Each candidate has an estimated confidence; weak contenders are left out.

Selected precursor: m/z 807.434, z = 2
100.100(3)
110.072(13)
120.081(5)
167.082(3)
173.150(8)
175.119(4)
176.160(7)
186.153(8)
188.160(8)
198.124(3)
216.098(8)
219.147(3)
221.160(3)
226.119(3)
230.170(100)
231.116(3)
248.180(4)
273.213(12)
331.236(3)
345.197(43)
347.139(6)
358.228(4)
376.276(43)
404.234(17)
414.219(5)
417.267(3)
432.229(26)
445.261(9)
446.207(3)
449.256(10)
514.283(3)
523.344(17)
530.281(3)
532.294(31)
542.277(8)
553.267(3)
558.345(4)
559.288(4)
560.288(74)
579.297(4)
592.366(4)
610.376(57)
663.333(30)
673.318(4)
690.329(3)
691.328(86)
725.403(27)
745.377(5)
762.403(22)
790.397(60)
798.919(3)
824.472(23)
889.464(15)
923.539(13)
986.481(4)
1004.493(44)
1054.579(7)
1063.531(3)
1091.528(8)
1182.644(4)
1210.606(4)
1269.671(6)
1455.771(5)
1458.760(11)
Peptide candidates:
#1 (tmt)-DSQMVVDSFK(tmt)	99%
Calculated monoisotopic mass: 1612.8536 Da | Explained intensity: 83% | Bonds covered: 9 of 9 | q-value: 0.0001 | From protein: Formin-binding protein 1-like (FNBP1L, Q5T0N5) | Location: 263-272 | Species: Homo sapiens | Precursor neutral mass: 1612.853 Da | Stretches of unproven order: none
Fragment annotation: intact tag 230.170 | b4 691.328 | b3 560.288 | b5 790.397 | y3 610.376 | b7 1004.493 | b1 345.197 | y1 376.276 | a3 532.294 | a4 663.333 | y4 725.403 | b2 432.229 | y5 824.472 | a5 762.403 | a2 404.234 | y2 523.344 | b6 889.464 | y6 923.539 | int(SQ) 216.098 | b8 1091.528 | b3-H2O 542.277 | y7 1054.579 | int(SQM) 347.139 | y9 1269.671 | immonium F 120.081 | b2-H2O 414.219 | y8 1182.644 | y3-H2O 592.366 | b7-H2O 986.481 | b4-H2O 673.318 | p-NH3++ 798.919 | int(MV) 231.116 | int(SQMV) 446.207 | a8 1063.531

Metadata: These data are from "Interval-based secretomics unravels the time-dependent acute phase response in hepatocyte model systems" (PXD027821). The origin of the sample is Homo sapiens. Sample details: material: secretome (cell culture supernatant). Protease used: trypsin. Mass spectrometer: Q Exactive.